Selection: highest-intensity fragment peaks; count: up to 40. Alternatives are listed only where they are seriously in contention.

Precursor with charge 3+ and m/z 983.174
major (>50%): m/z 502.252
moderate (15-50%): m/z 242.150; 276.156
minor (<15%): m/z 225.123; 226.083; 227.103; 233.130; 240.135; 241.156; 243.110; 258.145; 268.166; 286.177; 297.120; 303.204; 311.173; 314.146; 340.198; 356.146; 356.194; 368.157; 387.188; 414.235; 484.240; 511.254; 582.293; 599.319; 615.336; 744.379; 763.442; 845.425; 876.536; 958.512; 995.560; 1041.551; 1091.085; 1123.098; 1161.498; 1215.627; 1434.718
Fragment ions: nothing assigned
Peptide: unassigned

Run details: Species: Nitrospira moscoviensis. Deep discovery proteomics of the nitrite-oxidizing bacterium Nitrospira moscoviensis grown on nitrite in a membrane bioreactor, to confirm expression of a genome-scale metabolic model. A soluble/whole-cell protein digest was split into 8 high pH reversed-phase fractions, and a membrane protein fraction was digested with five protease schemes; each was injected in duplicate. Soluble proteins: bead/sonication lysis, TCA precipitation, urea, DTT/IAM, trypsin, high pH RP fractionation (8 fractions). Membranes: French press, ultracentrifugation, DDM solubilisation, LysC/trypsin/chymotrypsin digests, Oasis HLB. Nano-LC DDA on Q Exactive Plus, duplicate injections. Conditions of this sample: strain: M-1; genome: NZ_CP011801.1; material: cells; medium: NOB mineral salts medium with nitrite; setting: membrane bioreactor, steady state; extract: membrane protein fraction (DDM solubilised). Digest: trypsin.